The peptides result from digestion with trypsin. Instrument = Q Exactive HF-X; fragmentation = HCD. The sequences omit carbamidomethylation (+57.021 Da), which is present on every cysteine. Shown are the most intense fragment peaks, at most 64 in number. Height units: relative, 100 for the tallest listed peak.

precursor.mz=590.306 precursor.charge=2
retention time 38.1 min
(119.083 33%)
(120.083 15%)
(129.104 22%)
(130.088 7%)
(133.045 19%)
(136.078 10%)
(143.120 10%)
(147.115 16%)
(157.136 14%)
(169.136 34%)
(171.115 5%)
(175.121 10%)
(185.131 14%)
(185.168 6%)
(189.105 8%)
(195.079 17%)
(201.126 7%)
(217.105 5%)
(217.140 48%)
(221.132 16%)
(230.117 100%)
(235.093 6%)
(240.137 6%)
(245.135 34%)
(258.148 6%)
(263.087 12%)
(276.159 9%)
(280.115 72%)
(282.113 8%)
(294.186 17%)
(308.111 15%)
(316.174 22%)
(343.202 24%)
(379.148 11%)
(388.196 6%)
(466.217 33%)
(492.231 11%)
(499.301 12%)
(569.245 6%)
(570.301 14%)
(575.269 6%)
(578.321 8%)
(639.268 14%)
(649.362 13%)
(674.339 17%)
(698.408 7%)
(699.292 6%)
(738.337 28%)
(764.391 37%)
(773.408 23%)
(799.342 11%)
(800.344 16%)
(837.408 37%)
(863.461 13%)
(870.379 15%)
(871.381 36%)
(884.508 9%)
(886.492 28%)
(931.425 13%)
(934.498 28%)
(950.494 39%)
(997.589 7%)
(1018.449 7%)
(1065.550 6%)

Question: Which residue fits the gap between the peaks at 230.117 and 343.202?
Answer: It works out to 113.085, which fits leucine or isoleucine (L/I) (residue mass 113.084).

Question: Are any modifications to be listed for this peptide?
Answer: Yes, it is modified: oxidation on M6.

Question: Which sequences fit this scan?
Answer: TQIVVM[+15.9949]GMER (fairly high, 95%)

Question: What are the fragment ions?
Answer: 175.121 [y1], 492.231 [y4], 639.268 [y5], 738.337 [y6], 837.408 [y7], 950.494 [y8], 230.117 [b2], 343.202 [b3], 575.269 [y5-CH4SO], 674.339 [y6-CH4SO], 773.408 [y7-CH4SO], 886.492 [y8-CH4SO]
Probably mixed in: CFATECDFK, charge 2, m/z 589.25; its peaks: 147.115 [y1], 294.186 [y2], 308.111 [b2], 379.148 [b3], 569.245 [y4], 799.342 [y6], 870.379 [y7]